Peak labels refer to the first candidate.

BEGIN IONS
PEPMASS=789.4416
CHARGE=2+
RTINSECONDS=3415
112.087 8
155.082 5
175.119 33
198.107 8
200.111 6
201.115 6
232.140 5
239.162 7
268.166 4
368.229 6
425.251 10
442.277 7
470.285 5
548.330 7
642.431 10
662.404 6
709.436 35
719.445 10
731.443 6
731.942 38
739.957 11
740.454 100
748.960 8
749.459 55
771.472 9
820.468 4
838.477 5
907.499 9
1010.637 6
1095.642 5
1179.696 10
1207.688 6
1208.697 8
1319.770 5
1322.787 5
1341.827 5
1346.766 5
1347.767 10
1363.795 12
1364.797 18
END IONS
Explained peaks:
* 175.119 = y1+
* 442.277 = y4+
* 709.436 = y7+
* 838.477 = y8+
* 368.229 = y3-NH3+
* 425.251 = y4-NH3+
* 820.468 = y8-H2O+
* 907.499 = y9-H3PO4+
* 1179.696 = y10-H3PO4+
* 642.431 = b3-H3PO4+
* 771.472 = b4-H3PO4+
* 470.285 = b6-H3PO4++
* 1095.642 = b8-H3PO4+
* 548.330 = b8-H3PO4++
* 740.454 = p-H3PO4++
* 155.082 = internal GP
* 268.166 = internal PAV
* 112.087 = immonium R-NH3
Best candidate: [iTRAQ4plex]-RK[iTRAQ4plex]S[Phospho]EPAVGPLR
Reliability: 0.99
PTMs: an iTRAQ 4-plex tag on the N-terminus, an iTRAQ 4-plex tag on K2 and phosphorylation on S3
Theoretical neutral mass: 1576.8694 Da
Cleavages seen: 4 of 10
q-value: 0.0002
Organism: Mus musculus

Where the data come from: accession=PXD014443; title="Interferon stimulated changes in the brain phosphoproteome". Species sampled: Mus musculus. Sample details: material: primary astrocytes; extract: singly phosphorylated peptides; fraction: 2. Peptides were produced with trypsin as the protease. Acquired on Q Exactive.